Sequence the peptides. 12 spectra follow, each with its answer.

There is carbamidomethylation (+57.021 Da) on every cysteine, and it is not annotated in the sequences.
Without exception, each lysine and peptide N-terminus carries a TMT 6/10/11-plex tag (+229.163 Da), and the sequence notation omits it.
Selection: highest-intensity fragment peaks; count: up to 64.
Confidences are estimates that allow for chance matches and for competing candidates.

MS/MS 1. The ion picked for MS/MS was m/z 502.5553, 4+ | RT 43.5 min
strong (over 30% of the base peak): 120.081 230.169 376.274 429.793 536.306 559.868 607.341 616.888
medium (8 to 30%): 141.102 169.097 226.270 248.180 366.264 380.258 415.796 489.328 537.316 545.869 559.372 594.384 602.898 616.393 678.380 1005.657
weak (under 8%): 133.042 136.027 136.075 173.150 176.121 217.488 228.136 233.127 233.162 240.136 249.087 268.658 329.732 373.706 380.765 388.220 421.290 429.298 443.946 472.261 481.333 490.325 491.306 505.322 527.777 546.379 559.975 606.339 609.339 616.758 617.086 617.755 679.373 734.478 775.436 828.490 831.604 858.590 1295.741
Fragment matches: 376.27: y1 +K, 536.31: y2 +C, 268.66: y2++, 607.34: y3 +A, 678.38: y4 +A, 775.44: y5 +P, 388.22: y5++, 329.73: b2++ +KA, 380.26: b3++ +T, 858.59: b4 +V, 429.79: b4++, 1005.66: b5 +F, 559.87: b6++ +L, 616.89: b7++ +N, 141.10: PA-CO internal, 169.10: PA internal, 228.14: LN internal, 240.14: PAA internal, 120.08: imm(F), 133.04: imm(C(cam)), 230.17: tag ion
Sequence: KATVFLNPAACK [0.99]
PTMs: only the fixed ones; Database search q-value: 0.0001; Species: Homo sapiens

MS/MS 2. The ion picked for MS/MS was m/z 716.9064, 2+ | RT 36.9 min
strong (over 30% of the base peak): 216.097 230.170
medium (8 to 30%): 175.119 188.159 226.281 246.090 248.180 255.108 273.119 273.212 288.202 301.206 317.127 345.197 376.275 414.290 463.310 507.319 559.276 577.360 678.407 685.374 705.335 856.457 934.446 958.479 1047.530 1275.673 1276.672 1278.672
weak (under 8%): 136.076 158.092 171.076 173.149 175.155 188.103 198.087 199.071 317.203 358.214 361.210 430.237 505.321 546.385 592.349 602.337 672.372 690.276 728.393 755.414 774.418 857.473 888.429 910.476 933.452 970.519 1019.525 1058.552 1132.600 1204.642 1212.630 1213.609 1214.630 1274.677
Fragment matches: 376.28: y1 +K, 463.31: y2 +S, 592.35: y3 +E, 755.41: y4 +Y, 856.46: y5 +T, 1019.53: y6 +Y, 1132.60: y7 +L, 301.21: b1 +A, 414.29: b2 +L, 577.36: b3 +Y, 678.41: b4 +T, 970.52: b6 +YE, 273.21: a1, 136.08: imm(Y), 230.17: tag ion
Sequence: ALYTYESK [0.99]
PTMs: only the fixed ones; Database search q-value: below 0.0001; Species: Homo sapiens

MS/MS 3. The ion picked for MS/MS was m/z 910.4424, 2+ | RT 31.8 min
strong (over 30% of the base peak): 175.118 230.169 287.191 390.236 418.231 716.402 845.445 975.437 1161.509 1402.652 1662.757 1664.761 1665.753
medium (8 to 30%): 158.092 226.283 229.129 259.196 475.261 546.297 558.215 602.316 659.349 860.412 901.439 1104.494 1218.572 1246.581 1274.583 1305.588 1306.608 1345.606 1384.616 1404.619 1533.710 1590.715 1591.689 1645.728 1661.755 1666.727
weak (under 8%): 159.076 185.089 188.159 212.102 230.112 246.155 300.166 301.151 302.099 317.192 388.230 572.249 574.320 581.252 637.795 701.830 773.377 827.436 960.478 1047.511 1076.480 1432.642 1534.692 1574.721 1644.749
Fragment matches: 175.12: y1 +R, 246.16: y2 +A, 317.19: y3 +A, 388.23: y4 +A, 475.26: y5 +S, 546.30: y6 +A, 716.40: y8 +GL, 845.45: y9 +E, 960.48: y10 +D, 1047.51: y11 +S, 1218.57: y14 +GGG, 1305.59: y15 +S, 1402.65: y16 +P, 701.83: y16++, 287.19: b1 +G, 418.23: b2 +M, 602.32: b4 +PS, 773.38: b7 +GGG, 860.41: b8 +S, 975.44: b9 +D, 1161.51: b11 +EG, 1274.58: b12 +L, 1345.61: b13 +A, 1432.64: b14 +S, 1574.72: b16 +AA, 158.09: y1-NH3, 229.13: y2-NH3, 300.17: y3-NH3, 827.44: y9-H2O, 259.20: a1, 390.24: a2, 574.32: a4, 1246.58: a12, 901.44: parent-H2O++, 159.08: AS internal, 212.10: ASA-H2O internal, 230.11: ASA internal, 301.15: ASAA internal, 302.10: DEG internal, 230.17: tag ion
Sequence: GMPSGGGSDEGLASAAAR [0.99]
PTMs: only the fixed ones; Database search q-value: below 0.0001; Species: Homo sapiens

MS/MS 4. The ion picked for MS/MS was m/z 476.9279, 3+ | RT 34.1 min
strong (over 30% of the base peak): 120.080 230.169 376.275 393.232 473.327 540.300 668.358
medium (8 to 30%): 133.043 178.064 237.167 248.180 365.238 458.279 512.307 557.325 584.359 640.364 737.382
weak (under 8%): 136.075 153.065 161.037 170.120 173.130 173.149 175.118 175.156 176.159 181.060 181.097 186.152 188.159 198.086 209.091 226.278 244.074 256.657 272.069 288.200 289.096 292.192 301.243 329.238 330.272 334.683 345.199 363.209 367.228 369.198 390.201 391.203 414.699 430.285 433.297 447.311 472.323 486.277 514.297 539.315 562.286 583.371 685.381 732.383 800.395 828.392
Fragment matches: 376.28: y1 +K, 473.33: y2 +P, 237.17: y2++, 393.23: b1 +Y, 540.30: b2 +F, 668.36: b3 +Q, 828.39: b4 +C, 583.37: y3-H2O, 584.36: y3-NH3, 365.24: a1, 512.31: a2, 640.36: a3, 800.40: a4, 289.10: QC internal, 120.08: imm(F), 133.04: imm(C(cam)), 136.08: imm(Y), 230.17: tag ion
Sequence: YFQCQPK [0.99]
PTMs: only the fixed ones; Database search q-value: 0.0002; Species: Homo sapiens

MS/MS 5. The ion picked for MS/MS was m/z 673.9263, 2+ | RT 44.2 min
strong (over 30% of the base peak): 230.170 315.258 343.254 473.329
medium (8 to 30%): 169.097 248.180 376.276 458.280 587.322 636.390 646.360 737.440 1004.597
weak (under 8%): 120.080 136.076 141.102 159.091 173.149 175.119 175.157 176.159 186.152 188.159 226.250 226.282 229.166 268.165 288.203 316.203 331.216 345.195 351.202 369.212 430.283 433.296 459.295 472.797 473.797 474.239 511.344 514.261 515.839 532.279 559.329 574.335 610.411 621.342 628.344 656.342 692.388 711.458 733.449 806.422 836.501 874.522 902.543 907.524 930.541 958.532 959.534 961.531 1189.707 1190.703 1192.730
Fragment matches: 376.28: y1 +K, 473.33: y2 +P, 636.39: y3 +Y, 737.44: y4 +T, 836.50: y5 +V, 1004.60: y7 +PA, 343.25: b1 +I, 511.34: b3 +PA, 610.41: b4 +V, 711.46: b5 +T, 874.52: b6 +Y, 315.26: a1, 141.10: PA-CO internal, 169.10: PA internal, 268.17: PAV internal, 369.21: PAVT internal, 532.28: PAVTY internal, 136.08: imm(Y), 230.17: tag ion
Sequence: IPAVTYPK [0.99]
PTMs: only the fixed ones; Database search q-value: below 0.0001; Species: Homo sapiens

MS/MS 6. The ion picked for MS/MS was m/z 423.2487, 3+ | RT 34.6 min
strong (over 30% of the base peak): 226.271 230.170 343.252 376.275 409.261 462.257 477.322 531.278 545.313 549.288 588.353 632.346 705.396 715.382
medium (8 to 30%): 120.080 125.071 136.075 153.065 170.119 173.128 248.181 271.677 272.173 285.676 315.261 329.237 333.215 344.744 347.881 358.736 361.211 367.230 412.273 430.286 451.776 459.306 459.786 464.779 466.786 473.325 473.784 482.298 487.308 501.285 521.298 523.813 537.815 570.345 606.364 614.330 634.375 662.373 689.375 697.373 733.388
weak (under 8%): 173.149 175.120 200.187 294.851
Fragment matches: 376.28: y1 +K, 477.32: y2 +T, 606.36: y3 +E, 361.21: b1 +M, 462.26: b2 +T, 549.29: b3 +S, 662.37: b4 +L, 588.35: y3-H2O, 531.28: b3-H2O, 333.22: a1, 521.30: a3, 634.38: a4, 230.17: tag ion
Sequence: MTSLETK [0.98]
PTMs: only the fixed ones; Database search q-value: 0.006; Species: Homo sapiens

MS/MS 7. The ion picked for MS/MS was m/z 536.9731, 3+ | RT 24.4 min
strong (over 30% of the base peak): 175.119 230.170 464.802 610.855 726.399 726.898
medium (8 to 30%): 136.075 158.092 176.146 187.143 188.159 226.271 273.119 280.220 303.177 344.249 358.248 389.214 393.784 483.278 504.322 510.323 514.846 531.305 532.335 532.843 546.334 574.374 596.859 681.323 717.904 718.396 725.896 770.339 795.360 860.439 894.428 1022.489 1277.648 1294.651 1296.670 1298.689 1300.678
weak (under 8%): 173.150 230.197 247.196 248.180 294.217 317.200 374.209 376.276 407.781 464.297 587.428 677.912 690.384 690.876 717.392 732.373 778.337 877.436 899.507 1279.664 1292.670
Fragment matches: 175.12: y1 +R, 389.21: y3 +VD, 681.32: y5 +YE, 795.36: y6 +N, 894.43: y7 +V, 1022.49: y8 +Q, 587.43: b1 +K, 294.22: b1++, 358.25: b2++ +Q, 407.78: b3++ +V, 464.80: b4++ +N, 546.33: b5++ +Y, 610.86: b6++ +E, 717.90: b8++ +VD, 158.09: y1-NH3, 273.12: y2-NH3, 778.34: y6-NH3, 136.08: imm(Y), 230.17: tag ion
Sequence: KQVNYEVDR [0.99]
PTMs: only the fixed ones; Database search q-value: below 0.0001; Species: Homo sapiens

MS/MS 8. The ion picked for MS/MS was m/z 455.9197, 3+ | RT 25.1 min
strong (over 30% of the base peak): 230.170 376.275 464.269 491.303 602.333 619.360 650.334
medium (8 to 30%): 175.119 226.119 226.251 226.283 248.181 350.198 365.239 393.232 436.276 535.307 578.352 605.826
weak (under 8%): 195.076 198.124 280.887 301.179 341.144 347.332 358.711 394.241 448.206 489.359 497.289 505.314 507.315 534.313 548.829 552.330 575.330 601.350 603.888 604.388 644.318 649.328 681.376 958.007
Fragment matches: 376.28: y1 +K, 491.30: y2 +D, 619.36: y3 +Q, 358.71: y4++ +P, 393.23: b1 +Y, 464.27: b2 +A, 535.31: b3 +A, 650.33: b4 +D, 601.35: y3-H2O, 602.33: y3-NH3, 301.18: y3-H2O++, 350.20: y4-NH3++, 365.24: a1, 436.28: a2, 507.32: a3, 198.12: PQ-CO internal, 226.12: PQ internal, 341.14: DPQ internal, 230.17: tag ion
Sequence: YAADPQDK [0.99]
PTMs: only the fixed ones; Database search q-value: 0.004; Species: Homo sapiens

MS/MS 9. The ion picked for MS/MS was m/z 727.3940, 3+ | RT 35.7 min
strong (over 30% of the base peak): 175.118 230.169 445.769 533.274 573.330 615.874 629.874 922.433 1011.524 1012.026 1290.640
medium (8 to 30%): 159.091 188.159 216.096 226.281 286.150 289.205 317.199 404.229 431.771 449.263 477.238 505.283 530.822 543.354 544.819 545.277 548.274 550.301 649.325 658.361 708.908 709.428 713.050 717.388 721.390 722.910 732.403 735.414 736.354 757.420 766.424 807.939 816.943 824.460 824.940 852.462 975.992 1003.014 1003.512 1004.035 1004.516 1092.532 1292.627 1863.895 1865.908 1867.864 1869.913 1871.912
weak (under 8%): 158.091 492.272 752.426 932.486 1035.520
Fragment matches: 175.12: y1 +R, 477.24: y4 +SSQ, 548.27: y5 +A, 649.33: y6 +T, 736.35: y7 +S, 922.43: y8 +W, 1035.52: y9 +L, 1092.53: y10 +G, 1290.64: y12 +PT, 824.46: y13++ +K, 932.49: y15++ +SE, 317.20: b1 +S, 404.23: b2 +S, 533.27: b3 +E, 445.77: b4++ +K, 544.82: b6++ +PT, 573.33: b7++ +G, 629.87: b8++ +L, 722.91: b9++ +W, 766.42: b10++ +S, 816.94: b11++ +T, 852.46: b12++ +A, 1003.51: b15++ +SSQ, 158.09: y1-NH3, 286.15: y2-NH3, 757.42: b10-H2O++, 807.94: b11-H2O++, 289.21: a1, 505.28: a3, 721.39: parent-H2O+++, 216.10: SQ internal, 159.09: imm(W), 230.17: tag ion
Sequence: SSEKPTGLWSTASSQR [0.99]
PTMs: only the fixed ones; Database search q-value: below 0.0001; Species: Homo sapiens

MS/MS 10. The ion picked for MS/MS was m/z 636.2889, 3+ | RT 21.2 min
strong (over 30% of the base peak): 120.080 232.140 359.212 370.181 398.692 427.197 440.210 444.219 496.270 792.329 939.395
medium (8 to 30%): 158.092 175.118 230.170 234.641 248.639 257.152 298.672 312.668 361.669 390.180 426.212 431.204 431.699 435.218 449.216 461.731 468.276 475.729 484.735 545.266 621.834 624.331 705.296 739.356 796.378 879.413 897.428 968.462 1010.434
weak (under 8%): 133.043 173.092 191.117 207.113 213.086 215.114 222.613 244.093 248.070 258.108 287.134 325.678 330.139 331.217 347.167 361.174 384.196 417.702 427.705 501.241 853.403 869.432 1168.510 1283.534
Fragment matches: 175.12: y1 +R, 232.14: y2 +G, 347.17: y3 +D, 444.22: y4 +P, 222.61: y4++, 545.27: y5 +T, 705.30: y6 +C, 792.33: y7 +S, 939.40: y8 +F, 1010.43: y9 +A, 1168.51: y11 +GT, 1283.53: y12 +D, 359.21: b1 +E, 496.27: b2 +H, 248.64: b2++, 624.33: b3 +Q, 312.67: b3++, 739.36: b4 +D, 370.18: b4++, 796.38: b5 +G, 398.69: b5++, 897.43: b6 +T, 449.22: b6++, 968.46: b7 +A, 484.74: b7++, 158.09: y1-NH3, 215.11: y2-NH3, 330.14: y3-NH3, 426.21: y4-H2O, 427.20: y4-NH3, 361.17: b4-H2O++, 361.67: b4-NH3++, 390.18: b5-NH3++, 879.41: b6-H2O, 440.21: b6-H2O++, 475.73: b7-H2O++, 331.22: a1, 468.28: a2, 869.43: a6, 173.09: TA internal, 213.09: PD internal, 244.09: QD internal, 248.07: SC internal, 120.08: imm(F), 133.04: imm(C(cam)), 230.17: tag ion
Sequence: EHQDGTAFSCTPDGR [0.99]
PTMs: only the fixed ones; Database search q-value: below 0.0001; Species: Homo sapiens

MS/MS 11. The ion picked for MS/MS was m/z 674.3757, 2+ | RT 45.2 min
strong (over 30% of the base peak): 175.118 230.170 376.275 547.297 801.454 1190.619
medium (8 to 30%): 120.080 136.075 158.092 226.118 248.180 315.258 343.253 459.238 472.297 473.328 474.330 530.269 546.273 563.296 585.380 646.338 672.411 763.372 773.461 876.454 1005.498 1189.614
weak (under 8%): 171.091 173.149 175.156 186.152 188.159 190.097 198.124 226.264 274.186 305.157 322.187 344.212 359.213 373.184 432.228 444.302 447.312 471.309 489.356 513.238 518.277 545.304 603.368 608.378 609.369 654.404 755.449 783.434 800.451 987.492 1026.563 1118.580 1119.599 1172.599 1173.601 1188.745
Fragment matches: 175.12: y1 +R, 322.19: y2 +F, 547.30: y4 +PQ, 763.37: y6 +SE, 876.45: y7 +L, 1005.50: y8 +E, 343.25: b1 +L, 472.30: b2 +E, 585.38: b3 +L, 672.41: b4 +S, 801.45: b5 +E, 1026.56: b7 +PQ, 158.09: y1-NH3, 305.16: y2-NH3, 530.27: y4-NH3, 373.18: y6-H2O++, 987.49: y8-H2O, 654.40: b4-H2O, 315.26: a1, 444.30: a2, 773.46: a5, 198.12: PQ-CO internal, 226.12: PQ internal, 120.08: imm(F), 230.17: tag ion
Sequence: LELSEPQFR [0.99]
PTMs: only the fixed ones; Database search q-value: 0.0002; Species: Homo sapiens

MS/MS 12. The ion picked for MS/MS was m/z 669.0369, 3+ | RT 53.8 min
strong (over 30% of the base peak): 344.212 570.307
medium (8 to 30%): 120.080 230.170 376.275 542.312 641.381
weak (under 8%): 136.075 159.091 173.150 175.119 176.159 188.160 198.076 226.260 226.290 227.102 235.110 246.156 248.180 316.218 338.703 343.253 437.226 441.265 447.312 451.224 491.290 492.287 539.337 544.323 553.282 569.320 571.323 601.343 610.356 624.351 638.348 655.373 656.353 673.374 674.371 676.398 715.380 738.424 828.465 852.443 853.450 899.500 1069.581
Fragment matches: 376.28: y1 +K, 539.34: y2 +Y, 676.40: y3 +H, 338.70: y3++, 601.34: b3 +ELE, 715.38: b4 +N, 828.47: b5 +L, 899.50: b6 +A, 1069.58: b8-H2O, 136.08: imm(Y), 230.17: tag ion
Sequence: ELENLATSLEHYK [0.90]
PTMs: only the fixed ones; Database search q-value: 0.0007; Species: Homo sapiens

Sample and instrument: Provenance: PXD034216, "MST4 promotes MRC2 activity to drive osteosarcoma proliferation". In terms of species, the sample is from Homo sapiens. The sample: strain: SaOS-2; material: osteosarcoma cells; tmt mix: MST4 overexpression and empty vector control, three replicates each. Proteolytic enzyme: trypsin. The peptide ions were fragmented by HCD; the mass spectrometer was Orbitrap Fusion.